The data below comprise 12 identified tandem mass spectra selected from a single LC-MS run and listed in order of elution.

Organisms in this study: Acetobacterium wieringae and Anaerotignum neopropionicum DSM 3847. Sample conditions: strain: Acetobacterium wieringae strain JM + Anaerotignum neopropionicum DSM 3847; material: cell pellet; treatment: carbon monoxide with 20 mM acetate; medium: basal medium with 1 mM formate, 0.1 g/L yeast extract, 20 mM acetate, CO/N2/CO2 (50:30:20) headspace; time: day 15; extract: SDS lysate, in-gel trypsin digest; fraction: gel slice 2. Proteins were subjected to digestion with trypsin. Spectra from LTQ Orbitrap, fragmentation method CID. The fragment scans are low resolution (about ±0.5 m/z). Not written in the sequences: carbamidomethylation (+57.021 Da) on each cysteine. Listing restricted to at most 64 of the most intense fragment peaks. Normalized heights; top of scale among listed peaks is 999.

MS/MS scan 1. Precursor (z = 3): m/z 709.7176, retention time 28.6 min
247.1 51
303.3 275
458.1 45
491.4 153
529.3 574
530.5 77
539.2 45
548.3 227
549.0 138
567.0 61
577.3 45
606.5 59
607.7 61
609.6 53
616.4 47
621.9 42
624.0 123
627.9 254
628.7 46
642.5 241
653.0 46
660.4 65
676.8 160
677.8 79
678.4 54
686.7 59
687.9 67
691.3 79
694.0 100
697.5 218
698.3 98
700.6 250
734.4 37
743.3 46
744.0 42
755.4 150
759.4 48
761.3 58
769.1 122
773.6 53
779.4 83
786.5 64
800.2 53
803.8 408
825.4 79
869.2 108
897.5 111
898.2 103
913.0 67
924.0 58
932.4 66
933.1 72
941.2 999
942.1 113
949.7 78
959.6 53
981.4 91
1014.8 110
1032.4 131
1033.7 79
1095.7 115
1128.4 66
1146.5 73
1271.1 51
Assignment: VFSGMGKPIDGGPEIIPEKR (high)
Theoretical neutral mass: 2126.1194 Da
From protein: V-type ATP synthase beta chain (ntpB, A0A136WD19)
Stretches of unproven order: G6-D10, P13-E14, P17-E18, K19-R20
Annotated peaks: 941.2 is y18++, 529.3 is y4, 803.8 is y15++, 303.3 is y2, 627.9 is y18+++, 642.5 is y5, 548.3 is y10++, 676.8 is y19+++, 491.4 is y8++, 755.4 is y6, 1032.4 is b10, 1095.7 is y10, 897.5 is y17++, 1014.8 is y19++, 869.2 is y16++, 981.4 is y8, 530.5 is y4 M+1, 1146.5 is b12, 913.0 is b18++, 800.2 is b16++, 247.1 is b2, 743.3 is b15++

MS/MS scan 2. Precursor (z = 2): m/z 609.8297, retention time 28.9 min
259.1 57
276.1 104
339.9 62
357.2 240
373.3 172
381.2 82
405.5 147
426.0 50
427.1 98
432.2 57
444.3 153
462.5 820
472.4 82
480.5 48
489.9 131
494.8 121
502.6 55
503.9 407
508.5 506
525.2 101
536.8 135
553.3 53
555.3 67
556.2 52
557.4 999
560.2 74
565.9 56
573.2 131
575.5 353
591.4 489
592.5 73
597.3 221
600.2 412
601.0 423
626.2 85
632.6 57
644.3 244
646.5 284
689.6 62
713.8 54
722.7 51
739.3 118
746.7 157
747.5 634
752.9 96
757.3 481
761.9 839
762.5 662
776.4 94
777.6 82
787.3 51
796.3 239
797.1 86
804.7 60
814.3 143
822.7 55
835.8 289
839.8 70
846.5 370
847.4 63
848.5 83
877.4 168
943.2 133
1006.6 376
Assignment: VLCVTALGETR (high)
Theoretical neutral mass: 1217.6438 Da
From protein: Phosphoribosylamine--glycine ligase (purD, A0ABY6HIW1)
Stretches of unproven order: V1-L2, T10-R11
Annotated peaks: 462.5 is y4, 747.5 is y7, 757.3 is b7, 601.0 is precursor-H2O++, 503.9 is y9++, 1006.6 is y9, 846.5 is y8, 575.5 is y5, 646.5 is y6, 644.3 is b6, 373.3 is b3, 444.3 is a4 or y4-H2O, 405.5 is y3, 573.2 is b5, 276.1 is y2, 472.4 is b4, 555.3 is b5-H2O, 847.4 is y8 M+1, 259.1 is y2-NH3

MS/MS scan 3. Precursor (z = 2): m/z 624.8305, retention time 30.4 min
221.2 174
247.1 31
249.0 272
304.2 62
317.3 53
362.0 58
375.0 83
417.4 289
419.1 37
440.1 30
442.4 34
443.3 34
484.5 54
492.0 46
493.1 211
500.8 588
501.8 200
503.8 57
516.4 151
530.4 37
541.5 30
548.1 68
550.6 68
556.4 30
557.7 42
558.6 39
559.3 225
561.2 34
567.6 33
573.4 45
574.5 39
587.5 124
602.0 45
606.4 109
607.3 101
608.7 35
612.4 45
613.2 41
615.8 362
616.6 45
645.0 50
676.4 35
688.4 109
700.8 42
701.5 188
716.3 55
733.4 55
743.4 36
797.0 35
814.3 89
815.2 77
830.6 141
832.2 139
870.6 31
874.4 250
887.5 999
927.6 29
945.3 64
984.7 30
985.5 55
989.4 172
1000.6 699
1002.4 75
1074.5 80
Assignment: TFIGENAVLER (high)
Theoretical neutral mass: 1247.6510 Da
From protein: Glucose-1-phosphate adenylyltransferase (glgC_1, A0A136WBF5)
Stretches of unproven order: T1-F2
Annotated peaks: 887.5 is y8, 1000.6 is y9, 500.8 is y9++, 615.8 is precursor-H2O++, 417.4 is y3, 249.0 is b2, 701.5 is y6, 221.2 is a2, 516.4 is y4, 830.6 is y7, 587.5 is y5, 814.3 is b8-H2O, 1074.5 is b10, 304.2 is y2, 716.3 is b7-NH3, 733.4 is b7, 530.4 is b5-H2O, 870.6 is y8-NH3, 927.6 is b9-H2O

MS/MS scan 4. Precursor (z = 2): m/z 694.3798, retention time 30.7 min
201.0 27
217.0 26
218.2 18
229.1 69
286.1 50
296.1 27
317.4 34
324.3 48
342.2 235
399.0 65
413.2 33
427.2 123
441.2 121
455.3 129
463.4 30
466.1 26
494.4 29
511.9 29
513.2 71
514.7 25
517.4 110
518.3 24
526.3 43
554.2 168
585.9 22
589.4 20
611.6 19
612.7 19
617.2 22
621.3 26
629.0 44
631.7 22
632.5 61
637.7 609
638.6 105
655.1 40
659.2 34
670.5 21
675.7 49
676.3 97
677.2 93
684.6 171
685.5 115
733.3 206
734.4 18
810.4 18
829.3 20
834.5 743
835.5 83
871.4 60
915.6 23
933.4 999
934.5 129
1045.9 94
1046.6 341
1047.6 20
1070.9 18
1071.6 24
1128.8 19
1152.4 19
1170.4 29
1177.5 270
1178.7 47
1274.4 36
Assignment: IPMIVTTDAEVAK (high)
Theoretical neutral mass: 1386.7429 Da
Stretches of unproven order: A9-E10, A12-K13
Annotated peaks: 933.4 is y9, 834.5 is y8, 637.7 is y12++, 1046.6 is y10, 1177.5 is y11, 342.2 is b3, 733.3 is y7, 554.2 is b5, 934.5 is y9 M+1, 455.3 is b4, 427.2 is a4, 517.4 is y5, 835.5 is y8 M+1, 632.5 is y6, 871.4 is b8, 324.3 is b3-H2O, 1178.7 is y11 M+1, 526.3 is a5, 317.4 is y3, 1170.4 is b11, 201.0 is y2-NH3, 1071.6 is b10, 518.3 is y5 M+1, 1047.6 is y10 M+1, 734.4 is y7 M+1

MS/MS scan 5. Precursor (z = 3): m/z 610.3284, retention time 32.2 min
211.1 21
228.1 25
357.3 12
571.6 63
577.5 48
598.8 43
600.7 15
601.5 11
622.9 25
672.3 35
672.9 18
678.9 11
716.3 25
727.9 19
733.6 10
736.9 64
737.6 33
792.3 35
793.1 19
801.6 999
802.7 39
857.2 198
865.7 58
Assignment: VQEEVEIVGLAEETRK (fairly high)
Theoretical neutral mass: 1827.9578 Da
From protein: Elongation factor Tu (tuf, A0A136WDQ3)
Stretches of unproven order: E4-V5, E6-K16
Annotated peaks: 801.6 is y14++, 736.9 is y13++, 865.7 is y15++, 577.5 is y15+++, 228.1 is b2, 622.9 is y11++, 211.1 is b2-NH3, 357.3 is b3

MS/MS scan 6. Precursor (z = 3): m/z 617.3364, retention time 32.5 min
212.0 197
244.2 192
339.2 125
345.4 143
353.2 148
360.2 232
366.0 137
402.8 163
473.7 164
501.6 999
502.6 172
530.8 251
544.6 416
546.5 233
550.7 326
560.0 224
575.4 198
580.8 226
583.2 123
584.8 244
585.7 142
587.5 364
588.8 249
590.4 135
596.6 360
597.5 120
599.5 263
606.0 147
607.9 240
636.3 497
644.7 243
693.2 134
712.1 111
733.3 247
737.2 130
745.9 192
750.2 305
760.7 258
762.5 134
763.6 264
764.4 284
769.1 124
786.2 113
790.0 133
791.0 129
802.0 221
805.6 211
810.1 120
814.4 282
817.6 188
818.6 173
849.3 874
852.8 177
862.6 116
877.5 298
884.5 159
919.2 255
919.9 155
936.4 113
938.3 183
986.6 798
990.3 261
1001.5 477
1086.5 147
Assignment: ITVNHANVPNMLGQITK (high)
Theoretical neutral mass: 1848.9880 Da
Stretches of unproven order: I1-V3, H5-A6, L12-I15
Annotated peaks: 501.6 is y9++, 849.3 is b8, 636.3 is b6, 1001.5 is y9, 587.5 is b11-H2O++, 596.6 is b11++, 550.7 is y10++, 750.2 is b7, 530.8 is b10++, 733.3 is b7-NH3, 607.9 is y11++, 802.0 is b15++, 852.8 is b16++, 473.7 is b9++, 769.1 is y14++, 712.1 is y13++

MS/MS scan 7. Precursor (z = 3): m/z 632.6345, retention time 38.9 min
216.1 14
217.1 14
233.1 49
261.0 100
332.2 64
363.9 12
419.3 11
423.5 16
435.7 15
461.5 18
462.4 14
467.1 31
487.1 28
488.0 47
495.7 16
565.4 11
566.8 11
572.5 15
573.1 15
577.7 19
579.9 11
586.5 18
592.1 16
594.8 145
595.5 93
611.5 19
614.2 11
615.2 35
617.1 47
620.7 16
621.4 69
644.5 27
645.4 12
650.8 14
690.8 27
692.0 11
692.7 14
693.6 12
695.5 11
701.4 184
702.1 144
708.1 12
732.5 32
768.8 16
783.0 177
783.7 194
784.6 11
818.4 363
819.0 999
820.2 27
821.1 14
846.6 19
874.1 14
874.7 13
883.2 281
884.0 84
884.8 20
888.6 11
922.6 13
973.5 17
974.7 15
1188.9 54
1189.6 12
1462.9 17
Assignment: MEAYNVSQGALCHLFR (high)
Theoretical neutral mass: 1894.8818 Da
From protein: Acetate CoA-transferase YdiF (ydiF, A0A136WE04)
Stretches of unproven order: S7-Q8, G9-L11, C12-R16
Annotated peaks: 818.4 is y14++, 883.2 is y15++, 701.4 is y12++, 783.0 is y13++, 594.8 is y10++, 261.0 is b2, 332.2 is b3, 1188.9 is y10, 233.1 is a2, 732.5 is y5, 467.1 is a4, 487.1 is y8++, 644.5 is y11++

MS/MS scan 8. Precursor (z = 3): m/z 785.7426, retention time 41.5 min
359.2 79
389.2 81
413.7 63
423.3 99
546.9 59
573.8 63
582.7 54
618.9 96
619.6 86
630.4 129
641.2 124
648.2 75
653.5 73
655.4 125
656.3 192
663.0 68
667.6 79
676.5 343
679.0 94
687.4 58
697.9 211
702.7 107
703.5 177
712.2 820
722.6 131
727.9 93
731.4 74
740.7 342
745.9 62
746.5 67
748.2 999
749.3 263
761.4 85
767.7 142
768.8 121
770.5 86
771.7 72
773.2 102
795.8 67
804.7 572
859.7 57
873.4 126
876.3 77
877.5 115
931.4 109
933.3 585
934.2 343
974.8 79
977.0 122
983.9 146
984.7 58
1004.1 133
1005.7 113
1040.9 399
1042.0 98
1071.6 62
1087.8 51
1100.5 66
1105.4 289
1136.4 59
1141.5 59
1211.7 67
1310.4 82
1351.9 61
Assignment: GLPNHLIADYSGLAGQPDFLEK (high)
Theoretical neutral mass: 2354.1907 Da
Stretches of unproven order: G1-A8, Y10-G12, P17-F19
Annotated peaks: 748.2 is y6, 712.2 is b14++, 933.3 is y8, 804.7 is b16++, 1040.9 is b20++, 676.5 is b13++, 934.2 is y8 M+1, 740.7 is b15++, 1105.4 is b21++, 749.3 is y6 M+1, 983.9 is b19++, 931.4 is b9, 702.7 is b14-H2O++, 619.6 is b12++, 770.5 is y14++, 389.2 is y3, 974.8 is b19-H2O++, 876.3 is y7, 1100.5 is y10-NH3

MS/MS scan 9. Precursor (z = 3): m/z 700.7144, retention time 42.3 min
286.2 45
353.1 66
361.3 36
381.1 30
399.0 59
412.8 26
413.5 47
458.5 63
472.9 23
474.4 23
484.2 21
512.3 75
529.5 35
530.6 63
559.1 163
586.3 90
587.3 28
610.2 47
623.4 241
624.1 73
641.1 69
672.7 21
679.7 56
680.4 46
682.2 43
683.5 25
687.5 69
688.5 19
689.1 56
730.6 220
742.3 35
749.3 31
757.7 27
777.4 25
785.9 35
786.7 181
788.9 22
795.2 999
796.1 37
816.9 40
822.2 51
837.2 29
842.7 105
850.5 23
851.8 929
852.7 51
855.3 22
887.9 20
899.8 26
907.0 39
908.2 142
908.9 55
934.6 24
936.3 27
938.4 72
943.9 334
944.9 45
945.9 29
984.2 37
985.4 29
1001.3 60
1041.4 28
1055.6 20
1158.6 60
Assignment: VDALIETLEGDEKTGAGIIR (high)
Theoretical neutral mass: 2099.1110 Da
From protein: Chaperonin GroEL (groL, A0A1F2PEH1)
Stretches of unproven order: V1-D2, L8-E9, D11-K13, A16-G17, I19-R20
Annotated peaks: 795.2 is y15++, 851.8 is y16++, 943.9 is y18++, 623.4 is y12++ or b6-H2O, 730.6 is y14++, 786.7 is b15++, 559.1 is y11++, 908.2 is y17++, 842.7 is y16-H2O++, 586.3 is y6, 687.5 is y7, 286.2 is b3, 907.0 is b18++, 742.3 is b7, 1041.4 is b10, 587.3 is y6 M+1, 850.5 is b17++, 688.5 is y7 M+1

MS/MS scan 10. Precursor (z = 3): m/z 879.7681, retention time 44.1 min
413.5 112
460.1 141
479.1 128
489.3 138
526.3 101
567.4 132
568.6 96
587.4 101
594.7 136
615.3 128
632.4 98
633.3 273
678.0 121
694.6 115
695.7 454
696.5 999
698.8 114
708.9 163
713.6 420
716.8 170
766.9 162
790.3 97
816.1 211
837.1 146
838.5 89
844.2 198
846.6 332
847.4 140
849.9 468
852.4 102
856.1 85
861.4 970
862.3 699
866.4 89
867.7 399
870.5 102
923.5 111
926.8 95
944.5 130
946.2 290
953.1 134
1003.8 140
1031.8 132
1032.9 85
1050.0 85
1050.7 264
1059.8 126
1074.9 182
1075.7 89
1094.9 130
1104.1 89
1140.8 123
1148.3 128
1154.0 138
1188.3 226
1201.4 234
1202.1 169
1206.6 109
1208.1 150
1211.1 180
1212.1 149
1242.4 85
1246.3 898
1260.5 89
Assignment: TLTIEDTGIGM[+15.9949]TEAELDDNLGTIAK (fairly high)
Theoretical neutral mass: 2636.2739 Da
From protein: Chaperone protein HtpG (htpG, A0A1F2PP15)
Stretches of unproven order: T1-M11, E13-A14, E15-L16, D17-L20, G21-T22, I23-A24
Annotated peaks: 1246.3 is b24++, 846.6 is b16++, 946.2 is y9, 1188.3 is y11, 1074.9 is b20++, 1154.0 is b22++, 1148.3 is b11, 694.6 is y13++

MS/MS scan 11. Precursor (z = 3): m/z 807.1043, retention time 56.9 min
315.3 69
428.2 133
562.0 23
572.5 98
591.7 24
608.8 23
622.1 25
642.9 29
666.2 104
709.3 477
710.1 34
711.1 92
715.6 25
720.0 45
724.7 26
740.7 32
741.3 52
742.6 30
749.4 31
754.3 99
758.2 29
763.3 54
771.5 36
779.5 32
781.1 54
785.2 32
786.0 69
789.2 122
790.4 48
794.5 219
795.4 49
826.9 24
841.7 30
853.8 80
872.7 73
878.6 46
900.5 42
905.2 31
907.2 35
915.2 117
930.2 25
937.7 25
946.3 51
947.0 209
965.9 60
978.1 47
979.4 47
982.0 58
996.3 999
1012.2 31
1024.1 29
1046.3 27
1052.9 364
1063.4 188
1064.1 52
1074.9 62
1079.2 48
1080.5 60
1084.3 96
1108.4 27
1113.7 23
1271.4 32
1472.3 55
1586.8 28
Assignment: YPLVSYEMTPDIALLDAVIPAK (fairly high)
Theoretical neutral mass: 2418.2756 Da
From protein: Iron-containing alcohol dehydrogenase (FXB42_01820, A0A5D0WWM4)
Stretches of unproven order: Y1-T9, P10-A13, D16-A17, P20-K22
Annotated peaks: 996.3 is b18++, 1052.9 is b19++, 947.0 is b17++, 428.2 is y4, 1084.3 is b9, 853.8 is b15++, 315.3 is y3, 740.7 is b13++

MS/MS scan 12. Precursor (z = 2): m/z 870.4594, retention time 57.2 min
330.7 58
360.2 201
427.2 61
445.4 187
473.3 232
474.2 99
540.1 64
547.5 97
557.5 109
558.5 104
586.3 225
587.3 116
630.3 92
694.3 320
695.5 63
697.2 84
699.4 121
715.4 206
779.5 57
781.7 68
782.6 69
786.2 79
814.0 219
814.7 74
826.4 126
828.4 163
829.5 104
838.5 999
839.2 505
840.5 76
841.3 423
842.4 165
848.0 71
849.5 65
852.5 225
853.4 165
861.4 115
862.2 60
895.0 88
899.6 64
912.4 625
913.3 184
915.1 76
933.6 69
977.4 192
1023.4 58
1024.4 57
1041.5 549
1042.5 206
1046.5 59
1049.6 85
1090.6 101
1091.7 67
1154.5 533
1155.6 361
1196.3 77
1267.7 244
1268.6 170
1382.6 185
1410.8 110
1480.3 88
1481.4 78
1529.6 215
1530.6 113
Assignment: IPFDILEAFM[+15.9949]TDALK (fairly high)
Theoretical neutral mass: 1738.8852 Da
Stretches of unproven order: M10-K15
Annotated peaks: 912.4 is y8, 1041.5 is y9, 1154.5 is y10, 841.3 is y7, 1155.6 is y10 M+1, 694.3 is y6, 1267.7 is y11, 473.3 is b4, 586.3 is b5, 814.0 is y14++, 1529.6 is y13, 1042.5 is y9 M+1, 1382.6 is y12, 913.3 is y8 M+1, 1268.6 is y11 M+1, 842.4 is y7 M+1, 828.4 is b7, 699.4 is b6, 587.3 is b5 M+1, 861.4 is precursor-H2O++, 1530.6 is y13 M+1, 829.5 is b7 M+1, 474.2 is b4 M+1, 899.6 is b8, 695.5 is y6 M+1, 1046.5 is b9, 1023.4 is y9-H2O